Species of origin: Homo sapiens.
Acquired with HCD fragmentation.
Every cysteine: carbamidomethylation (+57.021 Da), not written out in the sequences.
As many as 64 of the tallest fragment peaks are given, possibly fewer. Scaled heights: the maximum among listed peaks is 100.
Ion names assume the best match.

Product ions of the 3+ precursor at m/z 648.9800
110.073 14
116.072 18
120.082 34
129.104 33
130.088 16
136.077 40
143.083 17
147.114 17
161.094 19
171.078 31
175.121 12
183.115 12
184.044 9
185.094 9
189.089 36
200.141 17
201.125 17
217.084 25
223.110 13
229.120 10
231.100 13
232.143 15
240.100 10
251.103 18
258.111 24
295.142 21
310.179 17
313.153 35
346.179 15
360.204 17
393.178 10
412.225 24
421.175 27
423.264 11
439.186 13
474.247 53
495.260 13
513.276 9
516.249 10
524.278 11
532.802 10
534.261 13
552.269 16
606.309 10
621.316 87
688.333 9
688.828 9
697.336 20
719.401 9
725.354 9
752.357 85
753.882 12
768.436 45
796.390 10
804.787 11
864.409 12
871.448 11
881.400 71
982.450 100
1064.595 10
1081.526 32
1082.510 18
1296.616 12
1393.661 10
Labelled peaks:
- immonium F, 120.082
- immonium Y, 136.077
- a2, 161.094
- b2-H2O, 171.078
- y1, 175.121
- int VT-H2O, 183.115
- int PS, 185.094
- b2, 189.089
- int VT, 201.125
- int SY-CO, 223.110
- int TE, 231.100
- y2, 232.143
- int SY, 251.103
- b3-H2O, 258.111
- int PSQ-H2O, 295.142
- int PSQ, 313.153
- y3, 360.204
- int PSQV, 412.225
- b4-H2O, 421.175
- b4, 439.186
- y4, 474.247
- int PSQVT, 513.276
- a5, 524.278
- b5-H2O, 534.261
- b5, 552.269
- y5, 621.316
- y12-H2O++, 688.333
- y12-NH3++, 688.828
- y12++, 697.336
- y6, 752.357
- y13++, 753.882
- b8, 864.409
- y7, 881.400
- y8, 982.450
- y9, 1081.526
- y11, 1296.616
- y12, 1393.661
What it could be:
- STSYLPSQVTEMFNQGR (99%)
PTMs: none | Calculated monoisotopic mass: 1943.9047 Da | Share of listed intensity explained: 71% | Cleavages seen: 13 of 16 | Protein match: WD repeat domain phosphoinositide-interacting protein 2 (WIPI2, Q9Y4P8) | Position in protein: 302-318 | Species: Homo sapiens | Measured neutral mass: 1943.918 Da | Residues the ladder does not order: S1-T2, S3-Y4, S7-Q8